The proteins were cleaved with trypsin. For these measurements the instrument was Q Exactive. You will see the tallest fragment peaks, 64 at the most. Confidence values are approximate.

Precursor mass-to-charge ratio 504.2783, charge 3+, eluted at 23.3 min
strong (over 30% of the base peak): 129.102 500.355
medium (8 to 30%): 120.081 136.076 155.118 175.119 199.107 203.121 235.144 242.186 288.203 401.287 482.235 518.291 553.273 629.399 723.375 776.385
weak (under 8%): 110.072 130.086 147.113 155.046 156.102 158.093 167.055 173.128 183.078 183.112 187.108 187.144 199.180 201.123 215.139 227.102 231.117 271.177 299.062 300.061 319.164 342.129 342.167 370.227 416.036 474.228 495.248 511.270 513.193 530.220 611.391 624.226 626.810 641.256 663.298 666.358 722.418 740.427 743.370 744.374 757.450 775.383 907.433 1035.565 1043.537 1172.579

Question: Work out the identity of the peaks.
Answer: 158.093 y1-NH3; 175.119 y1; 242.186 b2; 271.177 y2-NH3; 288.203 y2; 342.129 int PED; 370.227 y6-H2O++; 401.287 y3; 500.355 y4; 513.193 int PEDGN; 611.391 y5-H2O; 626.810 y11-NH3++; 629.399 y5; 641.256 int PEDGNQ; 740.427 y6-NH3; 757.450 y6; 1172.579 y10

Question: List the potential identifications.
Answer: LKPEDGNQEVLLR (confident, 99%)

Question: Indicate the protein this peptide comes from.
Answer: Lipoprotein (MXAN_2270, Q1DA32), residues 540 to 552.

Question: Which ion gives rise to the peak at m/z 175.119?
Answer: At m/z 175.119: y1, corresponding to the last residue (R), charge 1+.